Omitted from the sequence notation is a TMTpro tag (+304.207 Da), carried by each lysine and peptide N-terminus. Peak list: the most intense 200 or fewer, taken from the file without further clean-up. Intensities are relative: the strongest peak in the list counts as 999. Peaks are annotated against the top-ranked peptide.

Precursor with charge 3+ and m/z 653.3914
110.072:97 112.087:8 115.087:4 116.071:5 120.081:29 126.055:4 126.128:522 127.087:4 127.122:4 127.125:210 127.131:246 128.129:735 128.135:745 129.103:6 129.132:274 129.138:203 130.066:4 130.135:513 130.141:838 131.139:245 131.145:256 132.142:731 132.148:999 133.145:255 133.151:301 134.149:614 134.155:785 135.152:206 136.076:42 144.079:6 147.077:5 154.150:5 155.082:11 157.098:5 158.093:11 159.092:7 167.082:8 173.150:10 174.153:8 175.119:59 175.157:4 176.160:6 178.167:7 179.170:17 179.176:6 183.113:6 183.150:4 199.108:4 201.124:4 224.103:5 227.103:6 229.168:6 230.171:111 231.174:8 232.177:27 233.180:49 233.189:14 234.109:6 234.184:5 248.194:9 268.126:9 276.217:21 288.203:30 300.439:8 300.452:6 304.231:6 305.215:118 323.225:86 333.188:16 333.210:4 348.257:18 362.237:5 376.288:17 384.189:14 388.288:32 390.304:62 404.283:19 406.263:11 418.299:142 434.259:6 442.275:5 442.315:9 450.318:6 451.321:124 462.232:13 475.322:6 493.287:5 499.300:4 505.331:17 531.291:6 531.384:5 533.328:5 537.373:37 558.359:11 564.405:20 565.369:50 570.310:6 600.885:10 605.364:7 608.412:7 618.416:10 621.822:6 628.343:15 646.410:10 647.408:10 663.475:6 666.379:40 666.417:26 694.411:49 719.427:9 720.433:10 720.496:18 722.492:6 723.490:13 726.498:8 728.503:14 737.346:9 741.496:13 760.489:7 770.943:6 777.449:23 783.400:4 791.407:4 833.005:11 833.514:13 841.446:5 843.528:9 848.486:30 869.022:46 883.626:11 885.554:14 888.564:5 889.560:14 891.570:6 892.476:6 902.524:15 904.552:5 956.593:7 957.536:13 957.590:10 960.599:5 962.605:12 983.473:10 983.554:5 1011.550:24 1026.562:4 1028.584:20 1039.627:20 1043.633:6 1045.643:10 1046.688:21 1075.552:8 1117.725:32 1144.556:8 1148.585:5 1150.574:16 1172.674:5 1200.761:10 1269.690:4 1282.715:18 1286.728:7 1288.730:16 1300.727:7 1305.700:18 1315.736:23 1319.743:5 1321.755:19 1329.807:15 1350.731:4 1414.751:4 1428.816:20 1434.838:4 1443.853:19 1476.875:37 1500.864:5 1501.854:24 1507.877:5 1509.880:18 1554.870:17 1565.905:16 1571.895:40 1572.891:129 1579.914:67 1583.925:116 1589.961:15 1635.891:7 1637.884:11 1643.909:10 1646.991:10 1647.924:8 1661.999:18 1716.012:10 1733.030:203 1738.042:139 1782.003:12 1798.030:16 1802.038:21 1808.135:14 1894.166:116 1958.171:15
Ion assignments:
y1 451.321
y2 883.626
y2 2+ 442.315
y3 1046.688
y4 1117.725
y7 2+ 770.943
b1 418.299
b2 565.369
b3 694.411
b4 841.446
b6 1075.552
y5-CH4SO 1200.761
y6-CH4SO 1329.807
y7-CH4SO 1476.875
b4-CH4SO 777.449
b5-CH4SO 848.486
b6-CH4SO 1011.550
b7-CH4SO 1443.853
a1 390.304
a2 537.373
a3 666.417
precursor 1958.171
F immonium 120.081
Y immonium 136.076
cleaved tag 305.215
reporter ion 126.128
reporter ion 127.122
reporter ion 127.125
reporter ion 127.131
reporter ion 128.129
reporter ion 128.135
reporter ion 129.132
reporter ion 129.138
reporter ion 130.135
reporter ion 130.141
reporter ion 131.139
reporter ion 131.145
reporter ion 132.142
reporter ion 132.148
reporter ion 133.145
reporter ion 133.151
reporter ion 134.149
reporter ion 134.155
reporter ion 135.152
Likeliest peptide: LFEM[Oxidation]AYKK (99%)
Elemental formula: C73[13C]21H151N13[15N]6O22S; Precursor error: -0.2 ppm; Bonds covered: 7 of 7; From protein: Stress-70 protein, mitochondrial (HSPA9, P38646); Residues: 647-654; Species: Homo sapiens; Neutral mass: 1957.152 Da; Residues the ladder does not order: none

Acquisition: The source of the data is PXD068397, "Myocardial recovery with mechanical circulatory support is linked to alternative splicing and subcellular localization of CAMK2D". This sample is of Homo sapiens origin. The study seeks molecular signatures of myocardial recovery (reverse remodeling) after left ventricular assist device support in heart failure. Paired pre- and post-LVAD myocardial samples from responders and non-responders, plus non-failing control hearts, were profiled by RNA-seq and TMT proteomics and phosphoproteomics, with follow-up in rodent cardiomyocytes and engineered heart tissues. Proteins were proteolysed with trypsin. Measured on Q Exactive HF-X. Charge deconvolution was applied to those fragments whose charge was readable.